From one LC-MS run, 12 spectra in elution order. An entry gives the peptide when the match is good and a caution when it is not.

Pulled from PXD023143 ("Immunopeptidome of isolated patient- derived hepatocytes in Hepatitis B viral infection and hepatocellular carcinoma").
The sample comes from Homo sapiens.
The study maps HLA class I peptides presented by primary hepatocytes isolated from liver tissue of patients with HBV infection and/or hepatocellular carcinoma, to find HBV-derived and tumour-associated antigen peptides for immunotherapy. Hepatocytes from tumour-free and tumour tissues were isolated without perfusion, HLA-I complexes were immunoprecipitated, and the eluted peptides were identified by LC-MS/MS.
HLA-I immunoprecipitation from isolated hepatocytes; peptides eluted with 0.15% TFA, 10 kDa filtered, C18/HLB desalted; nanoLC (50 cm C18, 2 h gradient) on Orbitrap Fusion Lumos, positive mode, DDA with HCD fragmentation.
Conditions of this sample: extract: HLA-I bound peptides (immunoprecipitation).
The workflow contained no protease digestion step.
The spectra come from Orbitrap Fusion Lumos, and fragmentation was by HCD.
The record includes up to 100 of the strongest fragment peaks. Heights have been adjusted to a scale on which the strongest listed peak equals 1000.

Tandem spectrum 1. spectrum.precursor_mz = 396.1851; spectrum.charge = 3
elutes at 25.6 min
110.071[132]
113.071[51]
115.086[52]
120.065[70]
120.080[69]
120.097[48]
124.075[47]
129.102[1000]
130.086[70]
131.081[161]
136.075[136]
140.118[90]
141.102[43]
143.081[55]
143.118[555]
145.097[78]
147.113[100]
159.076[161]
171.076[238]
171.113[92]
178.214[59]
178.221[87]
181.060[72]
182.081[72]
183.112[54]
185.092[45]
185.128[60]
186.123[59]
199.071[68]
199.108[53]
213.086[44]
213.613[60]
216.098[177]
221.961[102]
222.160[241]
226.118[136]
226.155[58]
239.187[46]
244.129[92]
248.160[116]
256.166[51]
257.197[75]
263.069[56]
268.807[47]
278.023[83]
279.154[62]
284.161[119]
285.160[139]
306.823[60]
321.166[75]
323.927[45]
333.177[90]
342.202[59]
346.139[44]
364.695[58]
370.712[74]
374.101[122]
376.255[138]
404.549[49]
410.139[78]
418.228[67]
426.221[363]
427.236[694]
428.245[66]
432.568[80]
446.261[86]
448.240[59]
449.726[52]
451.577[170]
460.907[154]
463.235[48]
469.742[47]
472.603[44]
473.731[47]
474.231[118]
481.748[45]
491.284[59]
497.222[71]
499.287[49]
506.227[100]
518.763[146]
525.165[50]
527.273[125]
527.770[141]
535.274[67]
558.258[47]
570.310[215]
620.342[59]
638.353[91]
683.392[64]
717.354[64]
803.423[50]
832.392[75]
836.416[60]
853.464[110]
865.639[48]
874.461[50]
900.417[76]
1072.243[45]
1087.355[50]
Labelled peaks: 120.07 = y1 +T; 248.16 = y2 +K; 376.26 = y3 +K; 491.28 = y4 +D; 638.35 = y5 +F; 900.42 = y7 +DM(ox); 558.26 = y9²⁺ +SQ; 159.08 = b2 +AS; 620.34 = y5-H2O; 836.42 = y7-CH4SO; 506.23 = y8-NH3²⁺; 131.08 = a2; 120.08 = F immonium
Leading candidate: ASQDM(ox)FDKKT
Certainty: probable, 90%
Modifications: oxidation on M5 | Molecular formula: C49H79N13O19S | Error: -0.1 ppm | Backbone bonds with an ion: 8 of 9 | Protein: Hydroxymethylglutaryl-CoA synthase, mitochondrial (HMGCS2, P54868) | Observed mass: 1185.533 Da

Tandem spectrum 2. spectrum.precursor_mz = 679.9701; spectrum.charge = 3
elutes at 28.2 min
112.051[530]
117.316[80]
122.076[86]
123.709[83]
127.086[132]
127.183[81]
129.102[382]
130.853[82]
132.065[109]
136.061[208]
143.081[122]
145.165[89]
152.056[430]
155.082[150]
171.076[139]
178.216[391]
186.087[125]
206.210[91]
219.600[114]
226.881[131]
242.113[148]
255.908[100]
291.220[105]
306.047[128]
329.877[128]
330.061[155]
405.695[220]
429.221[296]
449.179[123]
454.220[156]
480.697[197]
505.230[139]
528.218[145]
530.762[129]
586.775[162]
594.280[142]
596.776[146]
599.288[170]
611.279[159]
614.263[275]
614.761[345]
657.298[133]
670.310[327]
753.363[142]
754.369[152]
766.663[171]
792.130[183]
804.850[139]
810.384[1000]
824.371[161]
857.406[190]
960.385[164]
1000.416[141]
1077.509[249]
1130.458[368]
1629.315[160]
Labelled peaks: none
Leading candidate: no peptide assigned
Observed mass: 2036.888 Da

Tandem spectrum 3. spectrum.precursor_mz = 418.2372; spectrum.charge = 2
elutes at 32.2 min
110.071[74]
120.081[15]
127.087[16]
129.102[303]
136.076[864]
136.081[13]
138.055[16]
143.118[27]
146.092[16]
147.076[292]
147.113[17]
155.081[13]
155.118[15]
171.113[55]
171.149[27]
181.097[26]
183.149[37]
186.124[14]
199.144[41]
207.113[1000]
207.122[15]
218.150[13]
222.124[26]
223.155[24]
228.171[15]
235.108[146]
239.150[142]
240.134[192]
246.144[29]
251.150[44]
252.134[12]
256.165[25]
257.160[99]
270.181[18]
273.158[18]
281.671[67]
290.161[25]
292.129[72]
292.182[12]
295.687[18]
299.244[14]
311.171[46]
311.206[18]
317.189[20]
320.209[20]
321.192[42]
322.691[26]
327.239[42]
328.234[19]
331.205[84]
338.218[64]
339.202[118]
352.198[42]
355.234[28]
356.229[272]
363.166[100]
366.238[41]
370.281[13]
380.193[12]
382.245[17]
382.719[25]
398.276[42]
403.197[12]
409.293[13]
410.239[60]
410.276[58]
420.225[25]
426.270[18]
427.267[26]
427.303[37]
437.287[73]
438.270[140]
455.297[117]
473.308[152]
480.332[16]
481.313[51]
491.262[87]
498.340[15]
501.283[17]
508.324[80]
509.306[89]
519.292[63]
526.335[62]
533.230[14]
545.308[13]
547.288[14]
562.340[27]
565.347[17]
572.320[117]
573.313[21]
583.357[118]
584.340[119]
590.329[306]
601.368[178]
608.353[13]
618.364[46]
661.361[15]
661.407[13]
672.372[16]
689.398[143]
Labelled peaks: 147.08 = y2 +AG; 246.14 = y3 +V; 473.31 = y5 +KV; 601.37 = y6 +Q; 382.72 = y7²⁺ +Y; 235.11 = b2 +AY; 363.17 = b3 +Q; 491.26 = b4 +K; 590.33 = b5 +V; 689.40 = b6 +V; 584.34 = y6-NH3; 572.32 = b5-H2O; 672.37 = b6-NH3; 207.11 = a2; 661.41 = a6; 143.12 = int. VA-CO; 171.11 = int. VA; 171.15 = int. VV-CO; 199.14 = int. VV; 228.17 = int. KV; 257.16 = int. QK; 270.18 = int. VVA; 292.13 = int. YQ; 327.24 = int. KVV; 356.23 = int. QKV; 398.28 = int. KVVA; 420.23 = int. YQK; 455.30 = int. QKVV; 519.29 = int. YQKV; 136.08 = Y immonium
Leading candidate: AYQKVVAG
Certainty: probable, 95%
Modifications: none | Molecular formula: C38H62N10O11 | Error: -0.1 ppm | Backbone bonds with an ion: 6 of 7 | Observed mass: 834.460 Da

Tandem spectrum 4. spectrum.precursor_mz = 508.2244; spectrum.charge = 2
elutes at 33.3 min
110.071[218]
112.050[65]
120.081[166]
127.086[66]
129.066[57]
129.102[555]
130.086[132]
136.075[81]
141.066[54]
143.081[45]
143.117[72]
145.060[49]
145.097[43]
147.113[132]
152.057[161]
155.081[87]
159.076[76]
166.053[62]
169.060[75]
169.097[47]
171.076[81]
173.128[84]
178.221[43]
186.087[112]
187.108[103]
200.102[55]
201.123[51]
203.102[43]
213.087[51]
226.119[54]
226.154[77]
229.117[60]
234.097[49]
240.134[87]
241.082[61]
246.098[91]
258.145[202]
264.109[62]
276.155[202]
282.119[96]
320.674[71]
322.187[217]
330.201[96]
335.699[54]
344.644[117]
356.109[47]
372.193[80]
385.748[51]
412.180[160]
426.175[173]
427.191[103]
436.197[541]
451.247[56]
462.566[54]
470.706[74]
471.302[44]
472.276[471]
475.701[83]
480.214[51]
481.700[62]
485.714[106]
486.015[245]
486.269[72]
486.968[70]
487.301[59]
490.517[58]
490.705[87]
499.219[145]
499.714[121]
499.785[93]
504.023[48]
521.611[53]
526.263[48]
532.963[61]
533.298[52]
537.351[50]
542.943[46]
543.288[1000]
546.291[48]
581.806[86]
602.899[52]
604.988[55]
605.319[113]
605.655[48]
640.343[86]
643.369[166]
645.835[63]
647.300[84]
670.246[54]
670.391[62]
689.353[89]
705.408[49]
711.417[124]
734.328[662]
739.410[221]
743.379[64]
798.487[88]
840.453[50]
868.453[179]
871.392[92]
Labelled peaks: none
Leading candidate: none found
Observed mass: 1014.434 Da

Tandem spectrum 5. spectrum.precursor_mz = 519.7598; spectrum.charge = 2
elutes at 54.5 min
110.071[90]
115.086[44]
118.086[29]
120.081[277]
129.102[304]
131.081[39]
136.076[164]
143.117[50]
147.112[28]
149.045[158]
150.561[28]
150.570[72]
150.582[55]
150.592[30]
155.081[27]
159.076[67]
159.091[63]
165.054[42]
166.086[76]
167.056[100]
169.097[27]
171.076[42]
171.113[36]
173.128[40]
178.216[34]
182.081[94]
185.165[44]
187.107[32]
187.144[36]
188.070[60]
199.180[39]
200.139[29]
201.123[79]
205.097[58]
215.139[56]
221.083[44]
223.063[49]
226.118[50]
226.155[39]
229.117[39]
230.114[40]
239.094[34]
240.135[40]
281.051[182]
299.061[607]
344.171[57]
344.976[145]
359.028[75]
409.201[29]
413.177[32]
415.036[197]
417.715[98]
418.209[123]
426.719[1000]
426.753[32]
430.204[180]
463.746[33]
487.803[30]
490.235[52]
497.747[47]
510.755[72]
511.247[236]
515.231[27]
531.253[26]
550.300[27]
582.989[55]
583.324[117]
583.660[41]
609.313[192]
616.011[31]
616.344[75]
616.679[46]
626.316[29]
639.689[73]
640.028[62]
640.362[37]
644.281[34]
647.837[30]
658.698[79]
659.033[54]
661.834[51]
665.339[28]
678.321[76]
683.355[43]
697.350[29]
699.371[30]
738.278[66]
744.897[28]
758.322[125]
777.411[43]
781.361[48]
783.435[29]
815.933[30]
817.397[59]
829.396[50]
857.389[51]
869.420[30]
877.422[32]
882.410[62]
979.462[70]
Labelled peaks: 205.10 = y1 +W; 609.31 = y4 +TFR; 781.36 = y6 +GD; 882.41 = y7 +T; 430.20 = b4; 531.25 = b5 +T; 678.32 = b6 +F; 417.72 = b7²⁺ +R; 344.17 = y2-NH3; 413.18 = b4-NH3; 817.40 = b7-NH3; 409.20 = b7-NH3²⁺; 510.76 = prec-H2O²⁺; 511.25 = prec-NH3²⁺; 120.08 = F immonium; 159.09 = W immonium
Leading candidate: RTGDTFRW
Certainty: secure, 98%
Modifications: none | Molecular formula: C46H67N15O13 | Error: +0.7 ppm | Backbone bonds with an ion: 6 of 7 | Observed mass: 1037.505 Da

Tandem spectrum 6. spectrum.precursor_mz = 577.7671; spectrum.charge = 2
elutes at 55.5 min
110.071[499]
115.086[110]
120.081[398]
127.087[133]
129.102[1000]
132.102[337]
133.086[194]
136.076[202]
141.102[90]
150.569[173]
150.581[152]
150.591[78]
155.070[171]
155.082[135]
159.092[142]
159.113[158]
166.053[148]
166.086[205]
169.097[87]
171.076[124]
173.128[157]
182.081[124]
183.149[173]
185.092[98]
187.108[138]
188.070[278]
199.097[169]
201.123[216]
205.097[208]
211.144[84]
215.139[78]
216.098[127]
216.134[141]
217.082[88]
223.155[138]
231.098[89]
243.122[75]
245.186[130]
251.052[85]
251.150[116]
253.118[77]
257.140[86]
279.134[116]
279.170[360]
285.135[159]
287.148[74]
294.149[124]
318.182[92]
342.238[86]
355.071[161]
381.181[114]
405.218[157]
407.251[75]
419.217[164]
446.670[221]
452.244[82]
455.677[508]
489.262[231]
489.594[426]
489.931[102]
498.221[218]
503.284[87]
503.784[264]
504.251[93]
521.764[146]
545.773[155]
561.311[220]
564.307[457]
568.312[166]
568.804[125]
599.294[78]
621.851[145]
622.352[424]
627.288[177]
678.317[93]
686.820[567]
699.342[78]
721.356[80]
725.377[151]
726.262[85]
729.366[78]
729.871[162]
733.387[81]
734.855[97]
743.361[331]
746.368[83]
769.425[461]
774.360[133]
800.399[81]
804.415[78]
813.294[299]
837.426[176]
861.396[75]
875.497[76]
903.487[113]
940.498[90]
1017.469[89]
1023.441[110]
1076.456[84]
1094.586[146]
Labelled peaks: 166.05 = y1 +M(ox); 294.15 = y2 +K; 381.18 = y3 +S; 1017.47 = y8; 285.14 = b2 +HF; 627.29 = b5 +DNL; 774.36 = b6 +F; 861.40 = b7 +S; 257.14 = a2; 599.29 = a5; 545.77 = prec-CH4SO²⁺; 110.07 = H immonium; 120.08 = F immonium
Leading candidate: HFDNLFSKM(ox)
Certainty: uncertain, 55%
Also possible: LHTQM(ox)FSQF - outside chance, 15%
More than one sequence is compatible with the scan.
Observed mass: 1153.520 Da

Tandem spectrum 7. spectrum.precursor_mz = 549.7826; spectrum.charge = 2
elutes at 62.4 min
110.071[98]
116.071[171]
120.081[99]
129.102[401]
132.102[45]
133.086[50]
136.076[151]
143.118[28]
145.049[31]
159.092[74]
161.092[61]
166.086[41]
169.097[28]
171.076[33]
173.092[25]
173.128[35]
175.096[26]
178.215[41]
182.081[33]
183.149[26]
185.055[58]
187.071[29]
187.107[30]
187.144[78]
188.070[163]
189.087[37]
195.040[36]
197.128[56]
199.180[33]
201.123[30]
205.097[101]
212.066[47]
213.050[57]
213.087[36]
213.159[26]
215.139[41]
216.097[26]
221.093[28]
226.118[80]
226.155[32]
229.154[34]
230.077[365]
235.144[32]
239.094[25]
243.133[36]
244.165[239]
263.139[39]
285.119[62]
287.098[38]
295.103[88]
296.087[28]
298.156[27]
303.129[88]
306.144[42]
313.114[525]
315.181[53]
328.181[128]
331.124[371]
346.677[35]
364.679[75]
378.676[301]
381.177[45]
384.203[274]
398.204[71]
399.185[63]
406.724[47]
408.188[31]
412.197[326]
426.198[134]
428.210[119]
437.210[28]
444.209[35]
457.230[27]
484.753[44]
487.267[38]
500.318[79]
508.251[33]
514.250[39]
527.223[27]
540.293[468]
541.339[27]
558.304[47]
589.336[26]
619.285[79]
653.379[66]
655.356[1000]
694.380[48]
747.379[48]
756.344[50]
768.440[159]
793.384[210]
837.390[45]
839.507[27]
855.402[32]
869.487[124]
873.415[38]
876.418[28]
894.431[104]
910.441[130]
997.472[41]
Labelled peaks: 116.07 = y1 +P; 244.17 = y2 +K; 487.27 = y4 +GW; 558.30 = y5 +A; 655.36 = y6 +P; 328.18 = y6²⁺; 768.44 = y7 +L; 869.49 = y8 +T; 230.08 = b2 +DN; 331.12 = b3 +T; 444.21 = b4 +L; 855.40 = b8; 226.16 = y2-H2O; 212.07 = b2-H2O; 213.05 = b2-NH3; 313.11 = b3-H2O; 426.20 = b4-H2O; 837.39 = b8-H2O; 303.13 = a3; 226.12 = int. PAG; 412.20 = int. PAGW; 540.29 = int. PAGWK; 159.09 = W immonium
Leading candidate: DNTLPAGWKP
Certainty: secure, 99%
Modifications: none | Molecular formula: C50H75N13O15 | Error: +0.1 ppm | Backbone bonds with an ion: 7 of 9 | Protein: Carbamoyl-phosphate synthase [ammonia], mitochondrial (CPS1, P31327) | Observed mass: 1097.551 Da

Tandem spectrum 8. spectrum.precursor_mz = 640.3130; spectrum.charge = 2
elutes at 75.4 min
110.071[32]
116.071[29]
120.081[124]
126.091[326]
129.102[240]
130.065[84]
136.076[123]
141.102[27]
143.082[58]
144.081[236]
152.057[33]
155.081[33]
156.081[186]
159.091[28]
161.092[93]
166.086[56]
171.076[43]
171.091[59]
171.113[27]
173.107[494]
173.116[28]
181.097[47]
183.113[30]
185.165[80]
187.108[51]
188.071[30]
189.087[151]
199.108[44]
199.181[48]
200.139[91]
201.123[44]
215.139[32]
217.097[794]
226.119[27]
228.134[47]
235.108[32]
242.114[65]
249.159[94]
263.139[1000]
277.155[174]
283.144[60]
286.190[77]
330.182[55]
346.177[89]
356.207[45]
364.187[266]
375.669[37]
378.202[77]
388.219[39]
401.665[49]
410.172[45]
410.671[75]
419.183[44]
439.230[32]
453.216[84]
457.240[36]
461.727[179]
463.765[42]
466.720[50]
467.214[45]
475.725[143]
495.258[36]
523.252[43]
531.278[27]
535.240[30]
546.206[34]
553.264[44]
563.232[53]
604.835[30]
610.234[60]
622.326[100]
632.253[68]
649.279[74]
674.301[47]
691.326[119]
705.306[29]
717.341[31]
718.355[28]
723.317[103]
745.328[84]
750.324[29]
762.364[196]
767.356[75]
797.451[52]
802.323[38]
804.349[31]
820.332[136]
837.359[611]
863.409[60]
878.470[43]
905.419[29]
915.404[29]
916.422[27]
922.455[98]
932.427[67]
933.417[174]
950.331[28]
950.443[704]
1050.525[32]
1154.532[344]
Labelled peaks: none
Leading candidate: no peptide assigned
Observed mass: 1278.611 Da

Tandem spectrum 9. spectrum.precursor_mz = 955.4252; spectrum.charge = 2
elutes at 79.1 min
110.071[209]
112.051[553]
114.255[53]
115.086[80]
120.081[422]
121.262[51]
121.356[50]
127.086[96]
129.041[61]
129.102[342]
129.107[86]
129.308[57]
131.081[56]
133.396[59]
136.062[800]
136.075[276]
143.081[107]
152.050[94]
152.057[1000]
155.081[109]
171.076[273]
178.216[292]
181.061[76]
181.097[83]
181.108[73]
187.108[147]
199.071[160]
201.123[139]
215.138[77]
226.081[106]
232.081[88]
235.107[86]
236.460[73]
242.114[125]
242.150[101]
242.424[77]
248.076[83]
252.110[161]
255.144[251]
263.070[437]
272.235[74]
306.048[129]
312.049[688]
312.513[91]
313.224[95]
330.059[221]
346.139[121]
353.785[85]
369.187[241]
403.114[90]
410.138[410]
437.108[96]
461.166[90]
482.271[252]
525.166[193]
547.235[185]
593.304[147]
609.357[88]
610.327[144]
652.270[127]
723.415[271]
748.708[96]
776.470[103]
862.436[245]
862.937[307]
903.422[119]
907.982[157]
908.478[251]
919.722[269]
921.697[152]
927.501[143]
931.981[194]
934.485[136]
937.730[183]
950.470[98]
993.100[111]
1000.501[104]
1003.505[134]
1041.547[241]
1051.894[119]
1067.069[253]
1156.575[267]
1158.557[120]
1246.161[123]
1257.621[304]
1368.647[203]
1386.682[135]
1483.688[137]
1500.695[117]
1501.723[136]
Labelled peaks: none
Leading candidate: unknown
Observed mass: 1908.836 Da

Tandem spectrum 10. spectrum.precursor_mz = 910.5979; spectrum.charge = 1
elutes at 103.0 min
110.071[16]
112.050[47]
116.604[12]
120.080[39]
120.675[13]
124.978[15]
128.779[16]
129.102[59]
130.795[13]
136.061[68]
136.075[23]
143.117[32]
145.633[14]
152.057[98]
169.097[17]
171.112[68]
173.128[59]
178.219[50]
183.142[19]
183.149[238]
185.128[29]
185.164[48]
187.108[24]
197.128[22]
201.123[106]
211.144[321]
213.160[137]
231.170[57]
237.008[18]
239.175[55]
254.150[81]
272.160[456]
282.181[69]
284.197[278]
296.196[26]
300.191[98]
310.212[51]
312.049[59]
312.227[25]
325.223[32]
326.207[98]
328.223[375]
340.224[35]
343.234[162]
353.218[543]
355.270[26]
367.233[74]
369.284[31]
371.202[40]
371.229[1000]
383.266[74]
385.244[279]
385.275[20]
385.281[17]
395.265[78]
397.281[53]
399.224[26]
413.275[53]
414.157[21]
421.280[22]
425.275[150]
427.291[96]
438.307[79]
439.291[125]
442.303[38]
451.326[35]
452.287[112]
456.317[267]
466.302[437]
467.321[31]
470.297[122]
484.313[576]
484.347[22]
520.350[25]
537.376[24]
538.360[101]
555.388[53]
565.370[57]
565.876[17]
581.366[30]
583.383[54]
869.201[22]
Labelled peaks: 231.17 = y2 +IV; 328.22 = y3 +P; 427.29 = y4 +V; 201.12 = b2 +SL; 272.16 = b3 +A; 371.23 = b4 +V; 484.31 = b5 +L; 583.38 = b6 +V; 213.16 = y2-H2O; 310.21 = y3-H2O; 353.22 = b4-H2O; 466.30 = b5-H2O; 565.37 = b6-H2O; 173.13 = a2; 343.23 = a4; 456.32 = a5; 555.39 = a6; 143.12 = int. AV-CO; 171.11 = int. AV; 183.15 = int. PI-CO; 185.13 = int. LA; 197.13 = int. VP; 211.14 = int. PI; 284.20 = int. LAV; 312.23 = int. VLV; 383.27 = int. AVLV; 397.28 = int. LAVL
Leading candidate: SLAVLVPIV
Certainty: probable, 95%
Modifications: none | Molecular formula: C44H79N9O11 | Error: +0.8 ppm | Backbone bonds with an ion: 6 of 8 | Protein: Carboxypeptidase B2 (CPB2, Q96IY4) | Observed mass: 909.591 Da

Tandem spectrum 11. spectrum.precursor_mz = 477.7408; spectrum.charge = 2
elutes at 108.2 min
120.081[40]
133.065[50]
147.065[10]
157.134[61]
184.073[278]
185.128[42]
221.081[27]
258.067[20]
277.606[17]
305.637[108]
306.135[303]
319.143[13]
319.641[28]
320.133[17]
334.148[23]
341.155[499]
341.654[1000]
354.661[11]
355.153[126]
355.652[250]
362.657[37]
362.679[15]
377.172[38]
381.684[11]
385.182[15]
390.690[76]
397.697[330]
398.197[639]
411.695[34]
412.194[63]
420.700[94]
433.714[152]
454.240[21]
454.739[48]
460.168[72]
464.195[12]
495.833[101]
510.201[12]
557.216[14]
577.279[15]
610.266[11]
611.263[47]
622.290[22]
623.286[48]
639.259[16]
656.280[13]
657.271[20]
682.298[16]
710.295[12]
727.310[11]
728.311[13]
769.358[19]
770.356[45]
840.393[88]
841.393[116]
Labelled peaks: none
Leading candidate: unknown
Observed mass: 953.467 Da

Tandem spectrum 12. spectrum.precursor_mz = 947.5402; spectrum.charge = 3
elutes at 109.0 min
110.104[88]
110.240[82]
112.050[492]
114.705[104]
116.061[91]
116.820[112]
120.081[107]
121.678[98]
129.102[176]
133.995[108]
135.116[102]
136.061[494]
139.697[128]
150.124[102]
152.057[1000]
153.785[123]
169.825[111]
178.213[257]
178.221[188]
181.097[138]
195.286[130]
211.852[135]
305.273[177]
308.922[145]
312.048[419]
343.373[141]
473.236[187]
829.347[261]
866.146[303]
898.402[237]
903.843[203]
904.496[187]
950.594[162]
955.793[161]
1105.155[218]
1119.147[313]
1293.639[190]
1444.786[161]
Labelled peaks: none
Leading candidate: no peptide assigned
Observed mass: 2839.599 Da